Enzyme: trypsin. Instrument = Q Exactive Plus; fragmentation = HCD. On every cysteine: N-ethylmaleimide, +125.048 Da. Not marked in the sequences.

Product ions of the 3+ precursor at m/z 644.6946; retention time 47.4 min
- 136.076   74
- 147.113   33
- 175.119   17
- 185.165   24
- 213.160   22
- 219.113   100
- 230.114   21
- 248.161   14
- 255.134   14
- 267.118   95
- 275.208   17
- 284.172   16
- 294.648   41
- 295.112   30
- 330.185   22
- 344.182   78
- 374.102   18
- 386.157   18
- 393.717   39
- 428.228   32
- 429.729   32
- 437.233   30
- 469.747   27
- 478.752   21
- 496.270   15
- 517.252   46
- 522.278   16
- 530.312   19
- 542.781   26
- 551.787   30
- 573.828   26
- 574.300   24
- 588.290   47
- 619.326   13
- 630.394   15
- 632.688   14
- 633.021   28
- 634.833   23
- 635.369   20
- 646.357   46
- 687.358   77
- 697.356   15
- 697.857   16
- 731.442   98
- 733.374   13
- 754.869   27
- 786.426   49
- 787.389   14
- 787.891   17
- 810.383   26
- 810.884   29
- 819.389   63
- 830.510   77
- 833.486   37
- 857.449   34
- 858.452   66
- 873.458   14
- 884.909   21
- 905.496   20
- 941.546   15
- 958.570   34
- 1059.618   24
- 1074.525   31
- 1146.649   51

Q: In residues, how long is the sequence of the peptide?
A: It has 17 residues.

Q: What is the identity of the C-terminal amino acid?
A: Lysine, K.

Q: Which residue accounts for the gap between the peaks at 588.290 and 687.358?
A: They sit 99.068 apart, and that matches valine (V) (residue mass 99.068).

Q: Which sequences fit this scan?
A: HEHIAVVSTQVTQNLKK
Conf.: 99%

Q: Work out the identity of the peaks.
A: 147.113 [y1], 275.208 [y2], 630.394 [y5], 731.442 [y6], 830.510 [y7], 958.570 [y8], 1059.618 [y9], 530.312 [y9(2+)], 1146.649 [y10], 573.828 [y10(2+)], 833.486 [y15(2+)], 517.252 [b4], 588.290 [b5], 294.648 [b5(2+)], 687.358 [b6], 344.182 [b6(2+)], 786.426 [b7], 393.717 [b7(2+)], 873.458 [b8], 437.233 [b8(2+)], 551.787 [b10(2+)], 941.546 [y8-NH3], 386.157 [b3-H2O], 428.228 [b8-H2O(2+)], 478.752 [b9-H2O(2+)], 542.781 [b10-H2O(2+)], 230.114 [int(TQ)]

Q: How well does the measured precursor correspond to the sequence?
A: The calculated m/z comes out at 644.6936, for an error of +1.6 ppm.